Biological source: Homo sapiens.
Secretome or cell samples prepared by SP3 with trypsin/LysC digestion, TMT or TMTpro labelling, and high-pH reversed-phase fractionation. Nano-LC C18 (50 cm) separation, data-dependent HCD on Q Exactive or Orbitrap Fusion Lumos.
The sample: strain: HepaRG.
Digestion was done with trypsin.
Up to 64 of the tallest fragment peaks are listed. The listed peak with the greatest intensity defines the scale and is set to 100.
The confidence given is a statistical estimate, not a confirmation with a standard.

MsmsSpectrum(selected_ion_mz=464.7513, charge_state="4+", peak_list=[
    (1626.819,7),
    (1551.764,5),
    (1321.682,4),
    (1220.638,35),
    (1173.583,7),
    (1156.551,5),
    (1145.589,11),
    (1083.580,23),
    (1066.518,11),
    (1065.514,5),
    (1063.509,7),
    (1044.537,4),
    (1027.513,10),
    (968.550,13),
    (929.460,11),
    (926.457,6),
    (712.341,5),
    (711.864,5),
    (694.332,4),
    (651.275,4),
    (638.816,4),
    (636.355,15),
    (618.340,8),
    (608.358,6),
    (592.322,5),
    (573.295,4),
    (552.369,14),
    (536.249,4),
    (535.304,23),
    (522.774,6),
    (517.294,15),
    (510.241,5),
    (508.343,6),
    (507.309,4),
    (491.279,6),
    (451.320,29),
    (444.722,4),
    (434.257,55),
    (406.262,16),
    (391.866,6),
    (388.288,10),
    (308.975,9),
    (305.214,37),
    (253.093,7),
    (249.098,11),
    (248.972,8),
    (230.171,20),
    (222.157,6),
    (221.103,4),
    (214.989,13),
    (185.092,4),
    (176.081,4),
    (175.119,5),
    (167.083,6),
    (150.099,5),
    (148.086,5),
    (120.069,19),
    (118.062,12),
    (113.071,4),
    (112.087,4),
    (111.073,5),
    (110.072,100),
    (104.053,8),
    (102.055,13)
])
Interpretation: [TMTpro]-ETTHDREMTK[TMTpro] - 99%
Monoisotopic mass: 1854.9755 Da
Matched intensity: 68%
Backbone bonds with an ion: 9 of 9
From protein: KN motif and ankyrin repeat domain-containing protein 1 (KANK1, Q14678)
Position in protein: 478-487
Measured neutral mass: 1854.976 Da
Peaks accounted for:
451.320 y1
552.369 y2
968.550 y5
1083.580 y6
1220.638 y7
1321.682 y8
711.864 y9²⁺
434.257 b1
535.304 b2
636.355 b3
444.722 b5²⁺
1044.537 b6
522.774 b6²⁺
1173.583 b7
391.866 b7³⁺
517.294 b2-H2O
618.340 b3-H2O
1027.513 b6-NH3
1156.551 b7-NH3
694.332 b9-H2O²⁺
406.262 a1
507.309 a2
608.358 a3
1145.589 a7
253.093 int. HD
510.241 int. THDR
102.055 immonium E
104.053 immonium M
110.072 immonium H
112.087 immonium R-NH3
305.214 intact tag
111.073 immonium H M+1